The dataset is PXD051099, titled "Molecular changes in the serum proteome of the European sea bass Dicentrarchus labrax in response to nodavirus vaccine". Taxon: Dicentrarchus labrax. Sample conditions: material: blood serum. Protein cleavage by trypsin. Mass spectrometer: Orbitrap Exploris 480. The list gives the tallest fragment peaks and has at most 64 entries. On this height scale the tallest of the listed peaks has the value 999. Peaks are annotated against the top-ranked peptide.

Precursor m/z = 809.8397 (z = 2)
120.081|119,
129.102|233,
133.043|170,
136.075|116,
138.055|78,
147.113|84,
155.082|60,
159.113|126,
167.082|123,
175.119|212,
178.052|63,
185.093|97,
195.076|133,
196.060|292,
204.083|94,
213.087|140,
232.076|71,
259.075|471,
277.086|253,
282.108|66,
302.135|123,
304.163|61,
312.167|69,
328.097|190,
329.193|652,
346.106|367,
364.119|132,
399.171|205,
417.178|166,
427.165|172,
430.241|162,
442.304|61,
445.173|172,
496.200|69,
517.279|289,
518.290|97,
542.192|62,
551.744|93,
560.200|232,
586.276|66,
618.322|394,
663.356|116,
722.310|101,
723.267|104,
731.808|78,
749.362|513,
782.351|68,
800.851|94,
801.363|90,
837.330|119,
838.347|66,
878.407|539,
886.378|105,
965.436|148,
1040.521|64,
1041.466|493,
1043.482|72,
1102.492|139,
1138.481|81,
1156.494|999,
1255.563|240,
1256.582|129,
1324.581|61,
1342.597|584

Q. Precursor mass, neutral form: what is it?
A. 1617.665 Da, the result of (m/z minus 1.00728) times 2.

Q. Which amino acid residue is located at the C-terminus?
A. It is arginine (R).

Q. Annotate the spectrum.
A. 175.119 (y1 +R); 329.193 (y3 +PG); 430.241 (y4 +T); 517.279 (y5 +S); 618.322 (y6 +T); 749.362 (y7 +M); 878.407 (y8 +E); 1041.466 (y9 +Y); 1156.494 (y10 +D); 1255.563 (y11 +V); 1342.597 (y12 +S); 277.086 (b2 +EM(ox)); 364.119 (b3 +S); 312.167 (y3-17); 1138.481 (y10-18); 1324.581 (y12-18); 213.087 (b2-64); 259.075 (b2-18); 346.106 (b3-18); 445.173 (b4-18); 560.200 (b5-18); 723.267 (b6-18); 155.082 (internal-PG); 302.135 (internal-SVD); 136.075 (Y immonium)

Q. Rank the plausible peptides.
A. EM(ox)SVDYEMTSTPGR, probability 99%

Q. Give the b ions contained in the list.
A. b2 and b3.

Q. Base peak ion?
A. The peak at m/z 1156.494 is assigned to y10, which represents the last 10 residues (DYEMTSTPGR), charge 1+.

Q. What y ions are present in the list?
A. y1, y3, y4, y5, y6, y7, y8, y9, y10, y11 and y12.

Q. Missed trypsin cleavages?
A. No missed sites.